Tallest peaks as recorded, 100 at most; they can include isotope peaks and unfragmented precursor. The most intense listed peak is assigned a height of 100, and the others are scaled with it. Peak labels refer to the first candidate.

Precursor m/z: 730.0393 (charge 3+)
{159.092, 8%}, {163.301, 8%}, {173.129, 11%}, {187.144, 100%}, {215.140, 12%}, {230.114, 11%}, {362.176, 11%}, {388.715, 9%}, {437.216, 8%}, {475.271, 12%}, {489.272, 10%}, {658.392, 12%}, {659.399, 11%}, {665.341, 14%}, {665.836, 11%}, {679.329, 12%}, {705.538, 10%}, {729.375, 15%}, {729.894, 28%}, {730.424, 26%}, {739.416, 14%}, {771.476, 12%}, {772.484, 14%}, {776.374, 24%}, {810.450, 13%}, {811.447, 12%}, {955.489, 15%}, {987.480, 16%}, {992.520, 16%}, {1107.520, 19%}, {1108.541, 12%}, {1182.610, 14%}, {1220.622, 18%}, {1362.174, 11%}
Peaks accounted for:
992.520: y9
1107.520: y10 +D
1220.622: y11 +L
679.329: y12++ +H
987.480: y17++
215.140: b2 +TL
362.176: b3 +M[Oxidation]
955.489: y17-CH4SO++
187.144: a2
Sequence: TLM[Oxidation]ELLNHLDGFEELGNVK
Match probability: 90%
Modifications: oxidation on M3 | Calculated monoisotopic mass: 2187.0882 Da | Error: +3.6 ppm | Bond coverage: 6 of 18 | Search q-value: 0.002

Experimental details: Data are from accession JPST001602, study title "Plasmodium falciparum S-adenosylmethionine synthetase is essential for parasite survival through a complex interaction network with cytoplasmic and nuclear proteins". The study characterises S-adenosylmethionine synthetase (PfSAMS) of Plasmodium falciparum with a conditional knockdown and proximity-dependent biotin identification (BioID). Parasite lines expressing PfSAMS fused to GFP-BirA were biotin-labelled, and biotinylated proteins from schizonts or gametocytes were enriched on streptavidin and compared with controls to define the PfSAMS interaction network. Sample conditions: organism: Plasmodium falciparum; strain: NF54; extract: streptavidin pull-down of biotinylated proteins; method: nanoLC-MS/MS Orbitrap Exploris 480 DDA positive mode. Protein digestion was performed with trypsin. Method used for fragmentation: HCD.